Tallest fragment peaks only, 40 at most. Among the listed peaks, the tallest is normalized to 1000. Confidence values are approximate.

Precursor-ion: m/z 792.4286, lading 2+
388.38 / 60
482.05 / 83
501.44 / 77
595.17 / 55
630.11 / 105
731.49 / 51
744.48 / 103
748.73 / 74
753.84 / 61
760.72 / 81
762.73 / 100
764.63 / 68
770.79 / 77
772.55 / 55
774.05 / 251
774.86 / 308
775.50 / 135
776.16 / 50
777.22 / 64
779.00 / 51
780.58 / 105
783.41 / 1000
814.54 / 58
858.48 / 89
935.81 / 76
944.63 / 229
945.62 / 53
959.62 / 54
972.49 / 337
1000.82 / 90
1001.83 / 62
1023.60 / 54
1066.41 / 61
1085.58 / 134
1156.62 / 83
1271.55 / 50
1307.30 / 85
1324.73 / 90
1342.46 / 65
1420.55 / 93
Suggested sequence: QIADALNNNELQIK 90%
Precursor mass error: +7.0 ppm
Intensity explained: 51%
Bonds covered: 10 of 13
Fragment assignments: y3 = 388.38, b5-NH3 = 482.05, y4 = 501.44, b6-NH3 = 595.17, y5 = 630.11, y6 = 744.48, p-H2O++ = 783.41, y7 = 858.48, y8 = 972.49, b10-NH3 = 1066.41, y9 = 1085.58, y10 = 1156.62, y11 = 1271.55, b12 = 1324.73, b13-NH3 = 1420.55

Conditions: The study covers Bathymodiolus thermophilus and Bathymodiolus azoricus. Sample details: material: gill tissue. Protein digestion was performed with trypsin. Expect fragment mass errors of up to 0.5 m/z.